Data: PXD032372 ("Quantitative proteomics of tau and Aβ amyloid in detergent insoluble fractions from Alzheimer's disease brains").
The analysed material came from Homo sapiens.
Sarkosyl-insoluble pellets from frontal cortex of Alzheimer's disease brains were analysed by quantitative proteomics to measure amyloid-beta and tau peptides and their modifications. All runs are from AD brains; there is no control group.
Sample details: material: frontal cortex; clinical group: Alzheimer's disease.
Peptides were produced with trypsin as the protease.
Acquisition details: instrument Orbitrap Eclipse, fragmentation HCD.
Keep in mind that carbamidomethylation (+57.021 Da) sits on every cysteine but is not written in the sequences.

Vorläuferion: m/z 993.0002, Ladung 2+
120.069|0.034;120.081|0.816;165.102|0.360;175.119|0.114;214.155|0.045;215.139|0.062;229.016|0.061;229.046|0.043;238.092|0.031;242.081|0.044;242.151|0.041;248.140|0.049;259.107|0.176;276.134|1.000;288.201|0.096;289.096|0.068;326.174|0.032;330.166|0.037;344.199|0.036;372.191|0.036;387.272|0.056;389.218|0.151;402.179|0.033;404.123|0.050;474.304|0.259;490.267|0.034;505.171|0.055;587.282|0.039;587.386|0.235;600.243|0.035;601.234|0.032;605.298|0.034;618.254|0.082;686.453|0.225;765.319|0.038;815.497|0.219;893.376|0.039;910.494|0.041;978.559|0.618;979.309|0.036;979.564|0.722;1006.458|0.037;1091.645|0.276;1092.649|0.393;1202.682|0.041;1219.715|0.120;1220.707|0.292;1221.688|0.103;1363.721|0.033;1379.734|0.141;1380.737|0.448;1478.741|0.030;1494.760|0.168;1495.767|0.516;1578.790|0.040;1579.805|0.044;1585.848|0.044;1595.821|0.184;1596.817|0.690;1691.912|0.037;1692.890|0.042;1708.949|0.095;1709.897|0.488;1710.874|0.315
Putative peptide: FQLTDCQIYEVLSVIR picked at isotope +1 (confidence 50%); or FQLTDCQ(deam)IYEVLSVIR (confidence 40%)
The extra dalton could be deamidation or an isotope peak.
Neutral mass: 1983.986 Da (M+1 peak)
Fragment annotation (first sequence):
| m/z | ion |
|---|---|
| 175.119 | y_1 |
| 288.201 | y_2 |
| 387.272 | y_3 |
| 474.304 | y_4 |
| 587.386 | y_5 |
| 686.453 | y_6 |
| 815.497 | y_7 |
| 978.559 | y_8 |
| 1091.645 | y_9 |
| 1219.715 | y_10 |
| 1379.734 | y_11 |
| 1494.760 | y_12 |
| 1595.821 | y_13 |
| 276.134 | b_2 |
| 389.218 | b_3 |
| 490.267 | b_4 |
| 605.298 | b_5 |
| 765.319 | b_6 |
| 893.376 | b_7 |
| 1006.458 | b_8 |
| 1202.682 | y_10-NH3 |
| 1578.790 | y_13-NH3 |
| 259.107 | b_2-NH3 |
| 372.191 | b_3-NH3 |
| 587.282 | b_5-H2O |
| 248.140 | a_2 |
| 214.155 | internal-QL-CO |
| 215.139 | internal-LT |
| 242.151 | internal-QL |
| 289.096 | internal-CQ |
| 330.166 | internal-LTD |
| 402.179 | internal-CQI |
| 404.123 | internal-DCQ |
| 505.171 | internal-TDCQ |
| 120.081 | imm(F) |
| 979.564 | y_8+i |
| 1092.649 | y_9+i |
| 1380.737 | y_11+i |
| 1495.767 | y_12+i |
| 1579.805 | y_13-NH3+i |
| 1596.817 | y_13+i |